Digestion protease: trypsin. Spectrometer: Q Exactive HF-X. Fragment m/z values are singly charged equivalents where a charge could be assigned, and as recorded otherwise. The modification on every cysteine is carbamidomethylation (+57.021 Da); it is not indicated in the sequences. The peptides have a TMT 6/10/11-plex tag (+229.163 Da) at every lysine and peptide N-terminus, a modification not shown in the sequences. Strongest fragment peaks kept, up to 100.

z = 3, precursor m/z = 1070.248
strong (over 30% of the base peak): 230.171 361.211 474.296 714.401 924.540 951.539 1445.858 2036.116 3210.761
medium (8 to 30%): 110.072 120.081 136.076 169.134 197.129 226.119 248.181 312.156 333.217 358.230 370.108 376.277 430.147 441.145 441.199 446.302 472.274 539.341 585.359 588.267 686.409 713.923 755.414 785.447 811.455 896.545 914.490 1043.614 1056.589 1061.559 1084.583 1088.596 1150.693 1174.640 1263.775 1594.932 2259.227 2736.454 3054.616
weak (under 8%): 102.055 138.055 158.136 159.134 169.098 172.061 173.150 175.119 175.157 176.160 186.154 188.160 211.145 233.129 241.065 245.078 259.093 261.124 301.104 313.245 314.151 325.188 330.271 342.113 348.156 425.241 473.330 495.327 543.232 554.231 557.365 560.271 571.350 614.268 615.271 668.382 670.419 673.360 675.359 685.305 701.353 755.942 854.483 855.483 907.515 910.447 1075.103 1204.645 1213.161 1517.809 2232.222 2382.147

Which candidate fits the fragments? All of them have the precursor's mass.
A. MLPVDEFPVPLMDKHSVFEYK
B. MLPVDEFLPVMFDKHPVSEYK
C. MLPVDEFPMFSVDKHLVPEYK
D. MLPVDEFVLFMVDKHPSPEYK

B, peptide MLPVDEFLPVMFDKHPVSEYK.

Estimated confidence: secure
What each peak is:
102.055: imm(E)
110.072: imm(H)
120.081: imm(F)
136.076: imm(Y)
230.171: cleaved tag
312.156: internal PVD
333.217: a1
361.211: b1
376.277: y1
425.241: internal LPVD
441.199: internal PVDE
446.302: a2
474.296: b2
539.341: y2
571.350: b3
588.267: internal PVDEF
668.382: y3
670.419: b4
701.353: internal PVDEFL
755.414: y4
785.447: b5
854.483: y5
914.490: b6
951.539: y6
1061.559: b7
1088.596: y7
1174.640: b8
1445.858: y8